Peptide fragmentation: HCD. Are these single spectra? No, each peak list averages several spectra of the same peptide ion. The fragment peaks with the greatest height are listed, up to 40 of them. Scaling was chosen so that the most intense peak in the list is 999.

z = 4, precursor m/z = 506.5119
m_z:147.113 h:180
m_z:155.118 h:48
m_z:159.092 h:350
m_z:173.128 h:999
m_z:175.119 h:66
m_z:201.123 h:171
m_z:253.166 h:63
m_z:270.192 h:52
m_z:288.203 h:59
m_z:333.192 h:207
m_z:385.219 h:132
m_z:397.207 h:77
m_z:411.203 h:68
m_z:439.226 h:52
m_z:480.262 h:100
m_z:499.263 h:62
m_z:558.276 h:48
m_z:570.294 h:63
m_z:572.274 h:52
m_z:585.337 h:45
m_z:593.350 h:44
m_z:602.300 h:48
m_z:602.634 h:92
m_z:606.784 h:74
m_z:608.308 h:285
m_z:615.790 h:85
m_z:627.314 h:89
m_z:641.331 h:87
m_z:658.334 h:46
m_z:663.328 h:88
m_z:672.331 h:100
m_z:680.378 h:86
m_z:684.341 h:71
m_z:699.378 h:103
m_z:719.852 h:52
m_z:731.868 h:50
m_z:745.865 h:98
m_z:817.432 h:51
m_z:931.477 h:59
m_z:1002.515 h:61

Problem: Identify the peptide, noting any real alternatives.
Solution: TVLRN[Deamidated]NAGGHANHSLFWK - 0.90; TVLRNN[Deamidated]AGGHANHSLFWK - 0.05

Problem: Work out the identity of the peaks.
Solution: 147.113 y1 | 333.192 y2 | 480.262 y3 | 593.350 y4 | 680.378 y5 | 817.432 y6 | 931.477 y7 | 1002.515 y8 | 570.294 y9++ | 627.314 y11++ | 719.852 y13++ | 608.308 y16+++ | 641.331 y17+++ | 201.123 b2 | 585.337 b5 | 699.378 b6 | 672.331 b13++ | 173.128 a2 | 270.192 int(LR) | 385.219 int(LRN[Deamidated]) | 499.263 int(LRN[Deamidated]N) | 159.092 immonium W

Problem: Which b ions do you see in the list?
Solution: b2, b5, b6 and b13.